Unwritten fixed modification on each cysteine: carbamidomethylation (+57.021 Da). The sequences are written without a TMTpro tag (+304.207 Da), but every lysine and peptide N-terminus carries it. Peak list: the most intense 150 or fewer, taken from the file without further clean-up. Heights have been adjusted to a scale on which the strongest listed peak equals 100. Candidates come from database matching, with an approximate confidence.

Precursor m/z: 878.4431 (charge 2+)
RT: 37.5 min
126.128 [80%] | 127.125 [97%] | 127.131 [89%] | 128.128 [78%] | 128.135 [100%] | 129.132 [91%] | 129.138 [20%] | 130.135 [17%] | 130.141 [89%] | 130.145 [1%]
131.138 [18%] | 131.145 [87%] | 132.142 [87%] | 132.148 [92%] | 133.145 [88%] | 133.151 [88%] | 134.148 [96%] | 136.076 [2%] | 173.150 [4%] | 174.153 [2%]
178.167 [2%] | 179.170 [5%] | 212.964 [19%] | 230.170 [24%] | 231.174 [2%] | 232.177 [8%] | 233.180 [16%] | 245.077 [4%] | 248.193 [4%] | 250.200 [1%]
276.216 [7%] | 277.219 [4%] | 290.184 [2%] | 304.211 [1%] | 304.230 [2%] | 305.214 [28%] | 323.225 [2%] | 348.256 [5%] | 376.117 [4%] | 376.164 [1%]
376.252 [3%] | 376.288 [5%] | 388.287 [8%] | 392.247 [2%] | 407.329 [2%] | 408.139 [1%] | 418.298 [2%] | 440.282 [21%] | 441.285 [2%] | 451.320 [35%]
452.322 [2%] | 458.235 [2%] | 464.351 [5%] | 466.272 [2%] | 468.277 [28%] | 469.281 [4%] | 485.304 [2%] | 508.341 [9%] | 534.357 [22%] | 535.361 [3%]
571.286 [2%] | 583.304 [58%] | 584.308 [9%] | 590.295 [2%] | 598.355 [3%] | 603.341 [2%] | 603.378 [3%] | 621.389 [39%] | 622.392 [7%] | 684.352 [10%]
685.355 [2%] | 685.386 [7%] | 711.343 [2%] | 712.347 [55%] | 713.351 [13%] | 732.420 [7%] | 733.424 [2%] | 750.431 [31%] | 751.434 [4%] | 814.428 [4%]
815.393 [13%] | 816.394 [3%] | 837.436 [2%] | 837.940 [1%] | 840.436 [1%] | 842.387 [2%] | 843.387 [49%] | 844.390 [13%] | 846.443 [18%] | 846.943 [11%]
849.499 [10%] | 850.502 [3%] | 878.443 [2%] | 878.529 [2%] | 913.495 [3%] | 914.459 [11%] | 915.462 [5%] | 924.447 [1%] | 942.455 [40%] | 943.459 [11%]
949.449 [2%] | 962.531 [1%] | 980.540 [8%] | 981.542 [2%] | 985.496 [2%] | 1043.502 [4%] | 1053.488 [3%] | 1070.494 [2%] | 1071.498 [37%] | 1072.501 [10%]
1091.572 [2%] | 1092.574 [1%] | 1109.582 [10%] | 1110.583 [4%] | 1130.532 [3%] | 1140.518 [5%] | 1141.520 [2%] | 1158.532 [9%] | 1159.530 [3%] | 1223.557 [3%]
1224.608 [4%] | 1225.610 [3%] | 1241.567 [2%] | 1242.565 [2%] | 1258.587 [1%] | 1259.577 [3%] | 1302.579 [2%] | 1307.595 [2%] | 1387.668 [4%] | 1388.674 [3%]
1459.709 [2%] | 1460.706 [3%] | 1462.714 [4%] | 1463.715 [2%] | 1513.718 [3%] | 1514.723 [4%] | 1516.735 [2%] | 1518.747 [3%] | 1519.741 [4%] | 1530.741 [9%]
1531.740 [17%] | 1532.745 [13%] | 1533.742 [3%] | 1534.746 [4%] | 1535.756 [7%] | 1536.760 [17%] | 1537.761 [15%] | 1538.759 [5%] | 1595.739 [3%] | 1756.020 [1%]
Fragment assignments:
m/z 451.32: y1 +K
m/z 598.36: y2 +M(+15.99)
m/z 685.39: y3 +S
m/z 814.43: y4 +E
m/z 913.50: y5 +V
m/z 468.28: b1 +Y
m/z 583.30: b2 +D
m/z 712.35: b3 +E
m/z 843.39: b4 +M
m/z 942.46: b5 +V
m/z 1071.50: b6 +E
m/z 1158.53: b7 +S
m/z 534.36: y2-CH4SO
m/z 621.39: y3-CH4SO
m/z 750.43: y4-CH4SO
m/z 849.50: y5-CH4SO
m/z 980.54: y6-CH4SO
m/z 1109.58: y7-CH4SO
m/z 1224.61: y8-CH4SO
m/z 924.45: b5-H2O
m/z 1053.49: b6-H2O
m/z 1140.52: b7-H2O
m/z 1241.57: b8-CH4SO
m/z 440.28: a1
m/z 684.35: a3
m/z 815.39: a4
m/z 914.46: a5
m/z 1043.50: a6
m/z 1130.53: a7
m/z 846.44: prec-CH4SO(2+)
m/z 878.44: prec(2+)
m/z 245.08: DE internal
m/z 376.12: DEM internal
m/z 136.08: Imm-Y
m/z 305.21: intact tag
m/z 126.13: tag reporter
m/z 127.13: tag reporter
m/z 127.13: tag reporter
m/z 128.13: tag reporter
m/z 128.14: tag reporter
m/z 129.13: tag reporter
m/z 129.14: tag reporter
m/z 130.14: tag reporter
m/z 130.14: tag reporter
m/z 130.15: tag reporter
m/z 131.14: tag reporter
m/z 131.15: tag reporter
m/z 132.14: tag reporter
m/z 132.15: tag reporter
m/z 133.15: tag reporter
m/z 133.15: tag reporter
m/z 134.15: tag reporter
m/z 441.29: a1 iso1
m/z 452.32: y1 iso1
m/z 469.28: b1 iso1
m/z 535.36: y2-CH4SO iso1
m/z 584.31: b2 iso1
m/z 622.39: y3-CH4SO iso1
m/z 685.36: a3 iso1
m/z 713.35: b3 iso1
m/z 751.43: y4-CH4SO iso1
m/z 816.39: a4 iso1
m/z 844.39: b4 iso1
m/z 846.94: prec-CH4SO(2+) iso1
m/z 850.50: y5-CH4SO iso1
m/z 915.46: a5 iso1
m/z 943.46: b5 iso1
m/z 981.54: y6-CH4SO iso1
m/z 1072.50: b6 iso1
m/z 1110.58: y7-CH4SO iso1
m/z 1141.52: b7-H2O iso1
m/z 1159.53: b7 iso1
m/z 1225.61: y8-CH4SO iso1
m/z 1242.57: b8-CH4SO iso1
Call: YDEMVESM(+15.99)K (very strong)
Chemical formula: C63[13C]14H124N12[15N]4O25S2; Intensity explained: 85%; Bonds covered: 8 of 8; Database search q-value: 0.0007; Protein match: 14-3-3 protein epsilon (Ywhae, P62260); Protein positions: 20-28; Species: Rattus norvegicus; Neutral mass: 1754.872 Da; Order taken from the database: none

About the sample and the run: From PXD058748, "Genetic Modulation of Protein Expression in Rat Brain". Sample: Rattus norvegicus. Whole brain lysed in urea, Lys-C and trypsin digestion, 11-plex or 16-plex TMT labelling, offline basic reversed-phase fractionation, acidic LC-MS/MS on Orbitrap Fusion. The sample: material: whole brain. Digestion of the proteins employed trypsin. Tandem mass spectra were obtained on Orbitrap Fusion by means of HCD fragmentation.